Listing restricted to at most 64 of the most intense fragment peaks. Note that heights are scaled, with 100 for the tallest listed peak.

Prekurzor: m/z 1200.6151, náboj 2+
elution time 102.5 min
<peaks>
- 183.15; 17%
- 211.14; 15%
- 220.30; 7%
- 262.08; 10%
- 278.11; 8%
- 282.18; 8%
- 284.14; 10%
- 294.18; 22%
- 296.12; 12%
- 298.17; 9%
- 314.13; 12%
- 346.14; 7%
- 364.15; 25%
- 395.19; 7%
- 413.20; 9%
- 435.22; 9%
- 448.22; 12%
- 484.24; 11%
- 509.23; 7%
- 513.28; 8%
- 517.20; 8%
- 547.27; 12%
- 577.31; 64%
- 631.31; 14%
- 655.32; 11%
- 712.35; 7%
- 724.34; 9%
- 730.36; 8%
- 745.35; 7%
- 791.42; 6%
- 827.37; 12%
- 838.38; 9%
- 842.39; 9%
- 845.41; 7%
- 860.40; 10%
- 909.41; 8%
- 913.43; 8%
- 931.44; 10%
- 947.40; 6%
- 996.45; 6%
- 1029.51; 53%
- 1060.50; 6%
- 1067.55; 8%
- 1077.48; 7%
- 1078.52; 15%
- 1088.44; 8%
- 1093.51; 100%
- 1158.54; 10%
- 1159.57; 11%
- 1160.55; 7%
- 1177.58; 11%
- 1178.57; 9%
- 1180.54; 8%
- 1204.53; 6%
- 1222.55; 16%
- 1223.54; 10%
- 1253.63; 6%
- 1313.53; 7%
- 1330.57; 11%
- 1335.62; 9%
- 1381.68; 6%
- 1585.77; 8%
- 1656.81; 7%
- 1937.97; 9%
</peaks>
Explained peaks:
m/z 791.42: y7
m/z 1067.55: y9
m/z 1253.63: y10
m/z 1381.68: y11
m/z 1585.77: y13
m/z 1656.81: y14
m/z 1937.97: y17
m/z 364.15: b3
m/z 346.14: b3-H2O
Proposed sequence: FTDVPLAAGFQWYLSQTQLSK 90%
Mods: none | Intensity explained: 10% | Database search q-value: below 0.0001 | From protein: tRNA (guanosine(18)-2'-O)-methyltransferase TARBP1 (TARBP1, Q13395) | Taxon: Homo sapiens | Observed mass: 2399.216 Da | Order taken from the database: F1-D3, P5-A7, G9-F10, Y13-L14, S15-K21

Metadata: The sample derives from Homo sapiens. Recorded for this sample: strain: HEK293; material: cell lysate; extract: GFP-Trap affinity pull-down. Protease for the digest: trypsin. The spectra come from Q Exactive HF-X, and fragmentation was by HCD.